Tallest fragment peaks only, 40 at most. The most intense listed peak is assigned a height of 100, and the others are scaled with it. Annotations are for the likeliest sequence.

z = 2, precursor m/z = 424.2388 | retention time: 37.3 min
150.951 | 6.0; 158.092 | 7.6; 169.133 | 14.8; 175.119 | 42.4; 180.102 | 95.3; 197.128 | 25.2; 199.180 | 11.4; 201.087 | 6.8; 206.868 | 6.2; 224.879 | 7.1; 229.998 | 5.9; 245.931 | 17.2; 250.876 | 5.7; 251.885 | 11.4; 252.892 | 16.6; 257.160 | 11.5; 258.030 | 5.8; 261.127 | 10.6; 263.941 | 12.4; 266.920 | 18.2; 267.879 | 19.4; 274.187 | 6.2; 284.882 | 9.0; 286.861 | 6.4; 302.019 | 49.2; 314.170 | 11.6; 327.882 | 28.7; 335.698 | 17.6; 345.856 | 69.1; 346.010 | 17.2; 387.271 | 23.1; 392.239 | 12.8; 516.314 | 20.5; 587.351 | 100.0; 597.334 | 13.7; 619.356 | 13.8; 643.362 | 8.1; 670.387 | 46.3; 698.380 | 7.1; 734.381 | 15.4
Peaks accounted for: 587.35 y5 | 670.39 y6-CH4SO | 175.12 y1 | 197.13 b2-CH4SO | 387.27 y3 | 516.31 y4 | 734.38 y6 | 392.24 precursor-CH4SO²⁺ | 314.17 int AEL | 257.16 y2-NH3 | 261.13 b2 | 158.09 y1-NH3 | 274.19 y2
Top candidate: LM(ox)AELVR
Certainty: firm, 99%
Close rivals: n/a
Calculated monoisotopic mass: 846.4633 Da | Mass error: -0.3 ppm | Explained intensity: 40% | Backbone bonds with an ion: 6 of 6 | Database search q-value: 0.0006 | Precursor neutral mass: 846.463 Da | Stretches of unproven order: none

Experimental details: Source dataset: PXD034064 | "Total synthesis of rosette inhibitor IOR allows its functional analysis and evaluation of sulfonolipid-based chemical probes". Photoaffinity probe (7.5 µM) labelling with UV crosslinking, then click chemistry to biotin-TAMRA. Streptavidin enrichment with on-bead trypsin/Lys-C digestion, or in-gel digestion. Nano-LC on a 50 cm C18 column, DDA on Q Exactive Plus/HF. The protease used was trypsin.